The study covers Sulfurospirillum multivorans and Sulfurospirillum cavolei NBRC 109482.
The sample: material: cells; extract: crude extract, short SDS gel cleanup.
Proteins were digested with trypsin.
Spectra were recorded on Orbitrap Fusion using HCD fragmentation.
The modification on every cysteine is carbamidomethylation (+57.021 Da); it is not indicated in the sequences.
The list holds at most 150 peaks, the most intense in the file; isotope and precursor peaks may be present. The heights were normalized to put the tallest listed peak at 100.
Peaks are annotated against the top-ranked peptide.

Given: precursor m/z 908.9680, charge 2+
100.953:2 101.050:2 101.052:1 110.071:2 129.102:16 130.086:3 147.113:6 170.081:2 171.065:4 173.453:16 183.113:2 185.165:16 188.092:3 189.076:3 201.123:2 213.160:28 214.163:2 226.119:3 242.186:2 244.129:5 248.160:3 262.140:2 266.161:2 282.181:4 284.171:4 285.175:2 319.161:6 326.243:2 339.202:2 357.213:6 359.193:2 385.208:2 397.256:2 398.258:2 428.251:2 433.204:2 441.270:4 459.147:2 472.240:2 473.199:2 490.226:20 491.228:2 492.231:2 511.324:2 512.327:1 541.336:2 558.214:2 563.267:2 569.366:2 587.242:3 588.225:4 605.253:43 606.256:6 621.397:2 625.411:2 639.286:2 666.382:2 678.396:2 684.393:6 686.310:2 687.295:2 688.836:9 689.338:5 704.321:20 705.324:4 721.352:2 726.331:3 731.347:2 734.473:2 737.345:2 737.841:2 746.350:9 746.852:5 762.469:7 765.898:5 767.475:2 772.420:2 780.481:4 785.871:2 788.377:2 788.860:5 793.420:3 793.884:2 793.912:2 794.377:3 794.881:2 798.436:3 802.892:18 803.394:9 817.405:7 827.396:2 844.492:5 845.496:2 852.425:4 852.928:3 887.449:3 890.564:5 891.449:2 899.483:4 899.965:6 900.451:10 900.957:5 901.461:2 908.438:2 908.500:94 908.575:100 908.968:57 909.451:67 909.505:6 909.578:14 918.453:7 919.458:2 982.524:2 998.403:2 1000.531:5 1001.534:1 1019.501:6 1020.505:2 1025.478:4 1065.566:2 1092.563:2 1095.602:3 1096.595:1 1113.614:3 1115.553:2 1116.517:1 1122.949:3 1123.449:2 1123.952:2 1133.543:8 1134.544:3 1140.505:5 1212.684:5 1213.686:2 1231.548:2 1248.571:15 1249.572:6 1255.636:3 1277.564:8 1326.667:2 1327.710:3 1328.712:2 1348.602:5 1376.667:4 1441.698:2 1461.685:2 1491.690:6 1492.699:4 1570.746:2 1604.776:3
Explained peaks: 147.113: y1 +K, 262.140: y2 +D, 319.161: y3 +G, 433.204: y4 +N, 490.226: y5 +G, 605.253: y6 +N[+0.9840], 704.321: y7 +V, 817.405: y8 +I, 918.453: y9 +T, 1019.501: y10 +T, 1133.543: y11 +N, 1248.571: y12 +D, 1376.667: y13 +K, 688.836: y13++, 1491.690: y14 +D, 746.350: y14++, 1604.776: y15 +I, 802.892: y15++, 852.425: y16++ +V, 213.160: b2 +IV, 326.243: b3 +I, 441.270: b4 +D, 569.366: b5 +K, 684.393: b6 +D, 798.436: b7 +N, 899.483: b8 +T, 1000.531: b9 +T, 1113.614: b10 +I, 1212.684: b11 +V, 1327.710: b12 +N[+0.9840], 129.102: y1-H2O, 130.086: y1-NH3, 244.129: y2-H2O, 473.199: y5-NH3, 587.242: y6-H2O, 588.225: y6-NH3, 686.310: y7-H2O, 687.295: y7-NH3, 1116.517: y11-NH3, 1231.548: y12-NH3, 737.345: y14-H2O++, 737.841: y14-NH3++, 793.884: y15-H2O++, 794.377: y15-NH3++, 666.382: b6-H2O, 982.524: b9-H2O, 1095.602: b10-H2O, 827.396: b16-NH3++, 185.165: a2, 899.965: p-H2O++, 900.451: p-NH3++, 908.968: p++, 357.213: internal IDK, 385.208: internal IVN[+0.9840]G, 472.240: internal IDKD, 214.163: b2 M+1, 491.228: y5 M+1, 606.256: y6 M+1, 689.338: y13++ M+1, 705.324: y7 M+1, 746.852: y14++ M+1, 794.881: y15-NH3++ M+1, 803.394: y15++ M+1, 852.928: y16++ M+1, 900.957: p-NH3++ M+1, 901.461: p-NH3++ M+2, 919.458: y9 M+1, 1001.534: b9 M+1, 1020.505: y10 M+1, 1134.544: y11 M+1, 1213.686: b11 M+1, 1249.572: y12 M+1, 1328.712: b12 M+1, 1492.699: y14 M+1
Assignment: IVIDKDNTTIVN[+0.9840]GNGDK (99%)
Mods: deamidation on N12
Intensity explained: 50%
Backbone bonds with an ion: 16 of 16
Protein's organism: Sulfurospirillum multivorans
Measured neutral mass: 1815.921 Da
Order not shown by the fragments: none